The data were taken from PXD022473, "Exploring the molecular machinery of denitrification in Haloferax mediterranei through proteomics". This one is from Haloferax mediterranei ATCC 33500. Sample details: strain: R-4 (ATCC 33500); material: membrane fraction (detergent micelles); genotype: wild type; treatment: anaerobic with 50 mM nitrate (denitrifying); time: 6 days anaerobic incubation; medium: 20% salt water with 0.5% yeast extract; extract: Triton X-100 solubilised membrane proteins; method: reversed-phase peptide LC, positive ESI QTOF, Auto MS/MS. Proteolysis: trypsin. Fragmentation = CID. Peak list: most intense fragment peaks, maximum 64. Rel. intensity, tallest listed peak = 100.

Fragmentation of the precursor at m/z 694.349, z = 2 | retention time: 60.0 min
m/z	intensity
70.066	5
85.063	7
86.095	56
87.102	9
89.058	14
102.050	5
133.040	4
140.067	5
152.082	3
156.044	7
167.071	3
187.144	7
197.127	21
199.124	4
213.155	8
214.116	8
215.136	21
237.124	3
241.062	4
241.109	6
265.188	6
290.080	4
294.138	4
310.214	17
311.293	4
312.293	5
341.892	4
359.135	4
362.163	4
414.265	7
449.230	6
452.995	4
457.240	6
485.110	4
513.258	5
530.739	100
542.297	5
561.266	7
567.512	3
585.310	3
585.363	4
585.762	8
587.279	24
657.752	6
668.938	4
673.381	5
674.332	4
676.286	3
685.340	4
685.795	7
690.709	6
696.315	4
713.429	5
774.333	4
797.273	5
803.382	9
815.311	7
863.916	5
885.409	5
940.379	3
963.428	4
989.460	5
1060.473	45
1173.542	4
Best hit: LTLPC(cam)EIEGAER - fairly confident
Modified residues: carbamidomethylation on C5
Backbone bonds with an ion: 5 of 11
Measured neutral mass: 1386.683 Da
Residues whose order the peaks leave open: L1-T2, E6-I7, E8-R12
Ion assignments:
70.066: imm(P)
86.095: imm(L/I)
187.144: a2
197.127: b2-H2O
215.136: b2
290.080: int C(cam)E
310.214: b3-H2O
530.739: y9(2+)
561.266: y5
585.310: b5
587.279: y10(2+)
685.340: precursor-H2O(2+)
803.382: y7
963.428: y8
1060.473: y9
1173.542: y10